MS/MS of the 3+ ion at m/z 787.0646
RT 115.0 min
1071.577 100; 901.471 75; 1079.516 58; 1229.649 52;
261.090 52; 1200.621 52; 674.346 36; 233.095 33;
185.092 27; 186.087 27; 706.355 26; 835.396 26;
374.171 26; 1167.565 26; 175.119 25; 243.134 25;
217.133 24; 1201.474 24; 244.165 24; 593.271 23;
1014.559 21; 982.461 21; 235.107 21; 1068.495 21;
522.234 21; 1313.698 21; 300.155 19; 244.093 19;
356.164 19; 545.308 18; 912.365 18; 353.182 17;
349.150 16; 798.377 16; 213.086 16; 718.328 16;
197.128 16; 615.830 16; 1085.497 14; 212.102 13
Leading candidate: ANYIEADKYVLPFELAC(cam)QSK
Match confidence: 0.90
Monoisotopic mass: 2358.1566 Da | Bond coverage: 10 of 19 | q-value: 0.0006 | From protein: ADP-ribosylation factor guanine nucleotide-exchange factor 2 (brefeldin A-inhibited) (arfgef2, A0A8C4HSX7) | Protein positions: 79-98 | Order taken from the database: A1-N2, I4-Y9, C17-K20
Peak identities: 186.087 (b2), 349.150 (b3), 374.171 (int PFE), 522.234 (y4), 593.271 (y5), 706.355 (y6), 835.396 (y7), 982.461 (y8), 1068.495 (b9), 1079.516 (y9), 1167.565 (b10)

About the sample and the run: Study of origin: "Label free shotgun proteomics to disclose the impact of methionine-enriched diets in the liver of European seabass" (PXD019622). This sample is of Dicentrarchus labrax origin. Proteolysis was carried out with trypsin. Instrument | Q Exactive.